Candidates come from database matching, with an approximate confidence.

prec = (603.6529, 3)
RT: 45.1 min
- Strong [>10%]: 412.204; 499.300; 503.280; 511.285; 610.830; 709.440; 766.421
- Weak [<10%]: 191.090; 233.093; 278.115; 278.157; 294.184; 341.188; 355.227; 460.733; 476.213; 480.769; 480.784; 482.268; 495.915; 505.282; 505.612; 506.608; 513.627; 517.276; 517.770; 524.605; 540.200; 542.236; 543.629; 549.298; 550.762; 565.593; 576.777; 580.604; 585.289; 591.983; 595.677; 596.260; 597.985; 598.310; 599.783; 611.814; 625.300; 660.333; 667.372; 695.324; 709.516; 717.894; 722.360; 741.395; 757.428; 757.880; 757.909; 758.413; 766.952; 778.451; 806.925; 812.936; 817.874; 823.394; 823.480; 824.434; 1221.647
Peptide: YNPTLPYHNPIPGGLR [secure, 99%]
Mods: none | Formula: C84H125N23O22 | Precursor error: -0.0 ppm | Intensity explained: 67% | Backbone bonds with an ion: 9 of 15 | From protein: Galectin-4 (LGALS4, Q3T0D6) | Residues: 13-28 | Taxon: Bos taurus | Termini: one end was not made by the enzyme | Order not fixed by the main ion series: P6-Y7, P10-I11, P12-R16
Marked peaks:
278.115	b2
355.227	y7^2
476.213	b4
480.769	y9^2
482.268	y5-NH3
499.300	y5
511.285	y14^3
549.298	y15^3
550.762	b9^2
597.985	precursor-NH3^3
610.830	y11^2
667.372	y12^2
709.440	y7
717.894	y13^2
722.360	internal PYHNPI
757.428	y14-H2O^2
757.909	y14-NH3^2
758.413	y14-NH3^2 iso1
766.421	y14^2
823.480	y8

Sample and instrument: The origin of the sample is Bos taurus. The peptides come from proteins digested with trypsin. The instrument used was timsTOF Pro.